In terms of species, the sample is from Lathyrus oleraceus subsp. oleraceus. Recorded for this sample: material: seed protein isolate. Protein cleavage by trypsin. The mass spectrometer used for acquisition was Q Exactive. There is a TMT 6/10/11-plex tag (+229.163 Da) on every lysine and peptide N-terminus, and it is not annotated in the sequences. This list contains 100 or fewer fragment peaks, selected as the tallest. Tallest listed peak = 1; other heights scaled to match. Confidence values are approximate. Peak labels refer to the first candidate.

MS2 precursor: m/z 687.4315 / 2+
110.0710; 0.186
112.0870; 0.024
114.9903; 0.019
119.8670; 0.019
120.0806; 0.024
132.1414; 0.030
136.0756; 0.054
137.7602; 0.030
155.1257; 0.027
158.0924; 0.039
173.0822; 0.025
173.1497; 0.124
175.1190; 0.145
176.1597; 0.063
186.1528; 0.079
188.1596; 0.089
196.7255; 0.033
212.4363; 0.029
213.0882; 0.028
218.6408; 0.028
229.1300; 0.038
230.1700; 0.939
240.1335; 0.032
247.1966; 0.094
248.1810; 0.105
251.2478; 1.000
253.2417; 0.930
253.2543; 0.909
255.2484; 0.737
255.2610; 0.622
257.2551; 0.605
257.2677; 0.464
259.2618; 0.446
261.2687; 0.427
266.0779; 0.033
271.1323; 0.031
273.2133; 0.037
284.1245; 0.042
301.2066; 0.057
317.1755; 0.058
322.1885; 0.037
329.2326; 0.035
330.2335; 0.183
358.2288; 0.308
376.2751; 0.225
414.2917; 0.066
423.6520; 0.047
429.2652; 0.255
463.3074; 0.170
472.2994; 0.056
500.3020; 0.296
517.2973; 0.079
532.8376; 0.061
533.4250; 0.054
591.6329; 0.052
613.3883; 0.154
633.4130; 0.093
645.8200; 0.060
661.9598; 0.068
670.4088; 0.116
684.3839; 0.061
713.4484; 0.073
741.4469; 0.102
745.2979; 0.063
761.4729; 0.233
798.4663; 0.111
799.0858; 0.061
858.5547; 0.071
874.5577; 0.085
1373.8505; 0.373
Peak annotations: 376.28 is y1, 463.31 is y2, 633.41 is y4, 761.47 is y6, 874.56 is y7, 358.23 is b1, 429.27 is b2, 500.30 is b3, 613.39 is b4, 670.41 is b5, 741.45 is b6, 798.47 is b7, 330.23 is a1, 713.45 is a6, 1373.85 is precursor, 230.17 is intact tag
Plausible peptides: {"QAALGAGLSK": 0.99}
Modifications: only the fixed ones; Elemental formula: C55[13C]8H110N14[15N]2O17; Monoisotopic mass: 1372.8444 Da; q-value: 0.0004; Protein match: Aspartate transaminase aat1 (KIW84_020062, A0A9D4Y404); Measured neutral mass: 1372.848 Da; Residues the ladder does not order: none